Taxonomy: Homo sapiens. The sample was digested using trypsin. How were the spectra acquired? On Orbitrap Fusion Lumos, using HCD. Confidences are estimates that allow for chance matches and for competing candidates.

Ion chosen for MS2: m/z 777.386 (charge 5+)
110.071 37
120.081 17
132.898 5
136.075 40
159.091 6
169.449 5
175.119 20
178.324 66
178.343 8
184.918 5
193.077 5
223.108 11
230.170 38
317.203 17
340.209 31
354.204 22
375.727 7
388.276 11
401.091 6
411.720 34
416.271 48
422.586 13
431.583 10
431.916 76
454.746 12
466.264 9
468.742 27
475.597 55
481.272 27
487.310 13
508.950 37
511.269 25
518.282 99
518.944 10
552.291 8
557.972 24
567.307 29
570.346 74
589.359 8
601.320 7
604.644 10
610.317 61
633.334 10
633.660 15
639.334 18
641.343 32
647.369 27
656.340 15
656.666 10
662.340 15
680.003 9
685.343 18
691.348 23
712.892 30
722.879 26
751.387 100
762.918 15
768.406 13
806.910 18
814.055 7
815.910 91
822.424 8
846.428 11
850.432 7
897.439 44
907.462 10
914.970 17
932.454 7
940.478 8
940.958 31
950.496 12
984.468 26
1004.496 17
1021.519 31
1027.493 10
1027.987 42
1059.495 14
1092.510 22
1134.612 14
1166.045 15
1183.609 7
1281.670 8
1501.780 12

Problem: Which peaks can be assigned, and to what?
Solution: 175.12 y1 | 950.50 y5 | 1021.52 y6 | 511.27 y6++ | 1134.61 y7 | 1281.67 y8 | 641.34 y8++ | 722.88 y9++ | 1501.78 y10 | 751.39 y10++ | 815.91 y11++ | 897.44 y12++ | 940.96 y13++ | 984.47 y14++ | 1027.99 y15++ | 1092.51 y16++ | 1166.05 y17++ | 1059.50 y22+++ | 317.20 b1 | 416.27 b2 | 570.35 b4 | 354.20 b5++ | 822.42 b6 | 411.72 b6++ | 468.74 b7++ | 647.37 b8++ | 431.92 b8+++ | 712.89 b9++ | 475.60 b9+++ | 518.28 b10+++ | 567.31 b11+++ | 914.97 b12++ | 610.32 b12+++ | 639.33 b13+++ | 1004.50 y6-NH3 | 806.91 y11-H2O++ | 932.45 y13-NH3++ | 768.41 b10-NH3++ | 388.28 a2 | 487.31 internal-EK(tmt) | 110.07 imm(H) | 120.08 imm(F) | 136.08 imm(Y) | 230.17 whole tag

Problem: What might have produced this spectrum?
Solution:
1. (tmt)-SVPGHDNK(tmt)MQFESSSYEGYFLAC(cam)EK(tmt)ER (0.99)

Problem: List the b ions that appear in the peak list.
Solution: b1, b2, b4, b5, b6, b7, b8, b9, b10, b11, b12 and b13.

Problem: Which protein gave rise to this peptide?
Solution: Interleukin-18 (IL18, Q14116), residues 141 to 167.